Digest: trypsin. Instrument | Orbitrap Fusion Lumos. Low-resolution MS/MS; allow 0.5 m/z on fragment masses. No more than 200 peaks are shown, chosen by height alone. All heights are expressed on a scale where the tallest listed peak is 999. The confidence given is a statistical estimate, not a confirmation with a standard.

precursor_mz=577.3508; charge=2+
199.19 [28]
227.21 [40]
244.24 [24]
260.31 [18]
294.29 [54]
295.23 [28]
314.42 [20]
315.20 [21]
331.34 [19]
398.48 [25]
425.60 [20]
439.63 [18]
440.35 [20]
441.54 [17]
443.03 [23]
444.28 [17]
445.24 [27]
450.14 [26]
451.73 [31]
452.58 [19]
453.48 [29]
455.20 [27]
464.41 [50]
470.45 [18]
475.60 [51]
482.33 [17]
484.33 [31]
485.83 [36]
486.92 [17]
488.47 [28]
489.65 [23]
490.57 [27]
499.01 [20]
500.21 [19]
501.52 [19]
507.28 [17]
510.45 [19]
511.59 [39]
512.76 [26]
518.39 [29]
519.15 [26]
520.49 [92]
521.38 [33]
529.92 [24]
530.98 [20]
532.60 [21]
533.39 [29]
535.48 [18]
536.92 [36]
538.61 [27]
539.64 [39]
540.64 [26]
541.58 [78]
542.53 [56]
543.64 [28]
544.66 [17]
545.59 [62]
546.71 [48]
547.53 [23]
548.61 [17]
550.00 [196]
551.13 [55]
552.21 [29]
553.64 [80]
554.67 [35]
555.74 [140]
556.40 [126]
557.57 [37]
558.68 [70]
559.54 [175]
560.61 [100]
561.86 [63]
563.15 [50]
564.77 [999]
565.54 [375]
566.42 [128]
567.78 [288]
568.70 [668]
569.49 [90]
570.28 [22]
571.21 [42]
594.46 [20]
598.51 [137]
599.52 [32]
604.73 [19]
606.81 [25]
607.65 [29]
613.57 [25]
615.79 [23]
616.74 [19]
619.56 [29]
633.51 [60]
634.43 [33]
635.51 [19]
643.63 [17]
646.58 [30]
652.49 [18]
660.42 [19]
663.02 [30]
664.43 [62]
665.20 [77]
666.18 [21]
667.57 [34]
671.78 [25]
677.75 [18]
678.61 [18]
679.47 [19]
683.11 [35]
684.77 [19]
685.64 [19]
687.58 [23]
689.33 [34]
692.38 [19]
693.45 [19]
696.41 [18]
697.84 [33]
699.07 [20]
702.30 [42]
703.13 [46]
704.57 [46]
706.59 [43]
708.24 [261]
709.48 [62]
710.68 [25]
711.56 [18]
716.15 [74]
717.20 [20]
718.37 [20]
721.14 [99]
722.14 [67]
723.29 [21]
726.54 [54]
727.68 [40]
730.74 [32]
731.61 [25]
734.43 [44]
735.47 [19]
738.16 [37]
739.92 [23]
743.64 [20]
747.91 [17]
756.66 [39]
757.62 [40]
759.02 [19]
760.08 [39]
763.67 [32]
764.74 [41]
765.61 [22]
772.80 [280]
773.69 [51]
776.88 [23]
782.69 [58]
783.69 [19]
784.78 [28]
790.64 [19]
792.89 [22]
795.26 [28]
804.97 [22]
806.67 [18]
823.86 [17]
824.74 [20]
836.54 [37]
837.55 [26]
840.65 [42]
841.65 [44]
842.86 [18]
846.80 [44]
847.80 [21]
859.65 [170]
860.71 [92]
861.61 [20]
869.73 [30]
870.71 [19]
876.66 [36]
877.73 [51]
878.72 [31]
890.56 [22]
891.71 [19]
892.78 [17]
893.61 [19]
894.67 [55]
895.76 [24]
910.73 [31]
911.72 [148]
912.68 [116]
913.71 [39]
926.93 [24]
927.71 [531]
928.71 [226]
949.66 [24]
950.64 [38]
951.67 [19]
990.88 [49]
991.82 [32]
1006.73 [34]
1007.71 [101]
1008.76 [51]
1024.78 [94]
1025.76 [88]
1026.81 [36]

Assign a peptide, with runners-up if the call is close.
IISNQGPLAIK
Certainty: 99%

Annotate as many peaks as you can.
b2 = 227.21, b5 = 556.40, b5 iso1 = 557.57, parent-H2O++ = 568.70, y6 = 598.51, y6 iso1 = 599.52, y7 = 726.54, b9 = 894.67, b9 iso1 = 895.76, y9 = 927.71, y9 iso1 = 928.71, b10 = 1007.71, b10 iso1 = 1008.76

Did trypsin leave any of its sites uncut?
None.

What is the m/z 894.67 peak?
The ion b9 accounts for m/z 894.67: the first 9 residues (IISNQGPLA), charge 1+.